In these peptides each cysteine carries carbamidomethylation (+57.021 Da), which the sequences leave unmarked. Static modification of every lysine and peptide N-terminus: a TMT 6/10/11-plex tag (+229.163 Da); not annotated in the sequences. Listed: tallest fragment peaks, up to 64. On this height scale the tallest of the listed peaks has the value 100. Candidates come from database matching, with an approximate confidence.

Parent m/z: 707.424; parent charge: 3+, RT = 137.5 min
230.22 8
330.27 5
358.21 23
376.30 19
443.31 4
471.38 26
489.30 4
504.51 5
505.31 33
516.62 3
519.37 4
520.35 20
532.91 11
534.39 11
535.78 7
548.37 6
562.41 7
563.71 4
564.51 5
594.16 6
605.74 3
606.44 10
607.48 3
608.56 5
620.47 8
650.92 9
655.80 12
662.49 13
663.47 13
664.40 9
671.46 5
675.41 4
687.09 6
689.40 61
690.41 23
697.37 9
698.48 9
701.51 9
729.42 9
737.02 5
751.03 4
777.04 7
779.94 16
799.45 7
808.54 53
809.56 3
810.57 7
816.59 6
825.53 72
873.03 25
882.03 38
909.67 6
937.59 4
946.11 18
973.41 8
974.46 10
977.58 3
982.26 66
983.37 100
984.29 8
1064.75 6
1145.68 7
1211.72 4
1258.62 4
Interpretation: QLPEIVFSKDEK
Assignment confidence: 0.99
PTMs: only the fixed ones
Bond coverage: 11 of 11
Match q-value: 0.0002
Protein: Protein GPR107 (Gpr107, Q8BUV8)
Residues: 139-150
Residues whose order the peaks leave open: none
Interpreted peaks:
m/z 330.27: a1
m/z 358.21: b1
m/z 376.30: y1
m/z 443.31: a2
m/z 471.38: b2
m/z 489.30: y4^2
m/z 505.31: y2
m/z 532.91: y5^2
m/z 606.44: y6^2
m/z 620.47: y3
m/z 655.80: y7^2
m/z 697.37: b4
m/z 701.51: p-H2O^3
m/z 751.03: b9^2
m/z 777.04: y9^2
m/z 808.54: b10^2
m/z 810.57: b5
m/z 825.53: y10^2
m/z 873.03: b11^2 or y11-H2O^2
m/z 882.03: y11^2
m/z 909.67: b6
m/z 977.58: y4
m/z 1064.75: y5
m/z 1211.72: y6

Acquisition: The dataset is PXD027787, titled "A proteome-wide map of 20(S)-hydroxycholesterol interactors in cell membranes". Sample organism: Mus musculus. Conditions of this sample: strain: NIH3T3; material: cell lysate; extract: biotinylated 20(S)-hydroxycholesterol probe pulldown; method: TMT6plex labelling, real-time search. The proteins were cleaved with trypsin. The spectra were recorded with CID fragmentation. Expect fragment mass errors of up to 0.5 m/z.